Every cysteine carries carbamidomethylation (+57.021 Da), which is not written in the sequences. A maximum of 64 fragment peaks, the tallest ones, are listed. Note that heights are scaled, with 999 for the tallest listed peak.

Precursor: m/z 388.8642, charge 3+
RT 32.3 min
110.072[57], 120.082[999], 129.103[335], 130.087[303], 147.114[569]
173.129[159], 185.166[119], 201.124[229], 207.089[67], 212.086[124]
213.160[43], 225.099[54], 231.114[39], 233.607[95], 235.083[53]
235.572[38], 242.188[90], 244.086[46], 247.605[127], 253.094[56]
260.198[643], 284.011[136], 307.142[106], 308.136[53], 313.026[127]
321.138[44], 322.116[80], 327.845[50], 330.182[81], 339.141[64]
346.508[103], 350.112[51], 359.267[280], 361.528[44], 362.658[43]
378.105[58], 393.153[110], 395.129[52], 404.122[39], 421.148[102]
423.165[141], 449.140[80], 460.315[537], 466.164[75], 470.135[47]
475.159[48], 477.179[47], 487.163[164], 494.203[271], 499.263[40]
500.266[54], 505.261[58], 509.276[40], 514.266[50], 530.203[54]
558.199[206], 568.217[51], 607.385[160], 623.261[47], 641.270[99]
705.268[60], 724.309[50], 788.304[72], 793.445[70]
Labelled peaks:
147.11 → y1 +K
260.20 → y2 +I
359.27 → y3 +V
460.32 → y4 +T
607.39 → y5 +F
793.45 → y7 +DA
509.28 → y9++ +SH
487.16 → b4
244.09 → b4++
558.20 → b5 +A
705.27 → b6 +F
129.10 → y1-H2O
130.09 → y1-NH3
242.19 → y2-H2O
500.27 → y9-H2O++
308.14 → b3-CH4SO
423.17 → b4-CH4SO
235.08 → b4-H2O++
494.20 → b5-CH4SO
641.27 → b6-CH4SO
788.30 → b7-H2O
530.20 → a5
173.13 → internal TV-CO
185.17 → internal VI-CO
201.12 → internal TV
207.09 → internal SH-H2O
213.16 → internal VI
225.10 → internal SH
253.09 → internal HD
110.07 → H immonium
120.08 → F immonium
Candidate peptides:
* M(ox)SHDAFTVIK (prob. 99%)
Mods: oxidation on M1
Elemental formula: C51H81N13O16S
Monoisotopic mass: 1163.5645 Da
Backbone bonds with an ion: 8 of 9
From protein: DNA polymerase eta (POLH, Q9Y253)
Location: 395-404
Species: Homo sapiens
Stretches of unproven order: S2-H3

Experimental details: Sample origin: Homo sapiens. The protease used was trypsin. The experiment used HCD for fragmentation.